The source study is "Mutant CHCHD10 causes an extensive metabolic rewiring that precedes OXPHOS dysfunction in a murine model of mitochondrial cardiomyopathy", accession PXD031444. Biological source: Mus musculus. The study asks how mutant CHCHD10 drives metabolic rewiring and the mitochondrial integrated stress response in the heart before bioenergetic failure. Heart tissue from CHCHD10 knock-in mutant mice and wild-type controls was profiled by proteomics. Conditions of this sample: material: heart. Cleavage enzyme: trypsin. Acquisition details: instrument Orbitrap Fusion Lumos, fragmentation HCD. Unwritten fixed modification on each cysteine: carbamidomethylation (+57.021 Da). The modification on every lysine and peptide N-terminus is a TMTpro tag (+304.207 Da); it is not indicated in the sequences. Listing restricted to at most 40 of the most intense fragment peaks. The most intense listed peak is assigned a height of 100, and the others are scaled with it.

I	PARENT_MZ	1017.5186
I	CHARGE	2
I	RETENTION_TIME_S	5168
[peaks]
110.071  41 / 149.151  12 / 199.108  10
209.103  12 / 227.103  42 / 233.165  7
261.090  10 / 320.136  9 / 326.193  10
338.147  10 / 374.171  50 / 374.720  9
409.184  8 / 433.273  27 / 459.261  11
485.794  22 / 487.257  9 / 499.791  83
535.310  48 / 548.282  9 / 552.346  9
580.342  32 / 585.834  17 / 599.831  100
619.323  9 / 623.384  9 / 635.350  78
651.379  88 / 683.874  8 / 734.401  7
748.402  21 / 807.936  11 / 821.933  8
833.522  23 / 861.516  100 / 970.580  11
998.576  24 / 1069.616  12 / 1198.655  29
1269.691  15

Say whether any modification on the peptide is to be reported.
No.

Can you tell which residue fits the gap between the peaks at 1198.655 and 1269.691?
The gap amounts to 71.036; the matching residue is alanine (A) at residue mass 71.037.

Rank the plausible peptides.
1. QFAPIHAEAPEFIEM [0.99]

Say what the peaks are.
{"110.071": "imm(H)", "199.108": "int PE-CO", "209.103": "int HA", "227.103": "int PE", "261.090": "y(2)-H2O", "320.136": "int HAE-H2O", "338.147": "int HAE", "374.171": "y(3)-H2O", "409.184": "int HAEA", "433.273": "b(1)", "487.257": "int PEFI", "535.310": "b(7)^2", "548.282": "int PIHAE", "552.346": "a(2)", "580.342": "b(2)", "599.831": "b(8)^2", "619.323": "int PIHAEA", "623.384": "a(3)", "635.350": "b(9)^2", "651.379": "b(3)", "683.874": "b(10)^2", "748.402": "b(11)^2", "821.933": "b(12)^2", "833.522": "a(5)", "861.516": "b(5)", "970.580": "a(6)", "998.576": "b(6)", "1069.616": "b(7)", "1198.655": "b(8)", "1269.691": "b(9)"}

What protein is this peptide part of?
ATP synthase F(1) complex catalytic subunit beta, mitochondrial (Atp5f1b, P56480), residues 162 to 176.